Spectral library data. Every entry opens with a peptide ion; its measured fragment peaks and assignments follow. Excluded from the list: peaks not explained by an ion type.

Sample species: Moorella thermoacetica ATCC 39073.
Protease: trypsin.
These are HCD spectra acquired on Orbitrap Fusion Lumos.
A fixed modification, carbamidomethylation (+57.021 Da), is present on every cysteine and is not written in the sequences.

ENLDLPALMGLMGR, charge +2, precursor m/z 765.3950
157.134; 0.029 (int AL-CO)
169.097; 0.031 (int PA)
175.119; 0.107 (y1)
183.149; 0.070 (int LP-CO)
185.128; 0.026 (int AL)
200.139; 0.036 (int NL-CO)
201.123; 0.059 (int LD-CO)
211.144; 0.033 (int LP)
226.082; 0.094 (b2-H2O)
228.135; 0.062 (int NL)
229.118; 0.068 (int LD)
232.142; 0.026 (y2)
244.093; 0.121 (b2)
282.181; 0.037 (int LPA)
339.165; 0.081 (b3-H2O)
342.206; 0.035 (int LDL)
343.163; 0.026 (int NLD)
357.179; 0.033 (b3)
363.182; 0.026 (y3)
454.192; 0.072 (b4-H2O)
455.181; 0.028 (b4-NH3)
472.203; 0.059 (b4)
533.290; 0.076 (y5)
664.328; 0.092 (y6)
777.418; 0.057 (y7)
848.451; 0.062 (y8)
928.474; 0.030 (y9-NH3)
945.502; 1.000 (y9)
1058.583; 0.121 (y10)
1173.616; 0.152 (y11)
1286.704; 0.049 (y12)
How sure: 99%